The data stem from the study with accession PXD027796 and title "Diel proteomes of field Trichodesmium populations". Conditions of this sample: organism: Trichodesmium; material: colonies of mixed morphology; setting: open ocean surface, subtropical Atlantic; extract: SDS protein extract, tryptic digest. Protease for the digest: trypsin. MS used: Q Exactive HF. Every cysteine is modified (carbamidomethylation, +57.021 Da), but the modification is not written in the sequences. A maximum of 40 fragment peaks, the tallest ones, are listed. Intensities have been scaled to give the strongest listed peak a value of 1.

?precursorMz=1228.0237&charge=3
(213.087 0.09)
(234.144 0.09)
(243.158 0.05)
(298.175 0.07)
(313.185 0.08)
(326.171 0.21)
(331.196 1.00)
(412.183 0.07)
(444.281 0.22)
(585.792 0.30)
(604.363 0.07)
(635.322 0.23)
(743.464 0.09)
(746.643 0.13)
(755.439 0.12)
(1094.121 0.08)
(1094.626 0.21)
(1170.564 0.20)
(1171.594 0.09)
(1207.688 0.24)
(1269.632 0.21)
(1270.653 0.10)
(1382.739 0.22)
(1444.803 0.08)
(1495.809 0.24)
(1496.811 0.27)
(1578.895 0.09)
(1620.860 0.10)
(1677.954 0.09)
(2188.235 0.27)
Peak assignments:
mz,ion
213.087,int PD
234.144,y2
298.175,int IPS
313.185,y3-H2O
326.171,int IPD
331.196,y3
412.183,b5-NH3
444.281,y4
585.792,b12++
604.363,y11++
635.322,b13++
743.464,y7
755.439,b8
1094.121,y21++
1094.626,y21++ 13C
1170.564,b12
1207.688,y11
1269.632,b13
1382.739,b14
1495.809,b15
1496.811,b15 13C
1677.954,y16
Peptide matches:
* VSNAGVKVDDANVIIPDILASNGVIHVIDSVIIPSK (0.90)
Modifications: none
Share of listed intensity explained: 83%
Cleavages seen: 11 of 35
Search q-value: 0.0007
Order taken from the database: V1-V8, D9-N12, P16-A20, S21-I25, H26-D29, S30-I32, S35-K36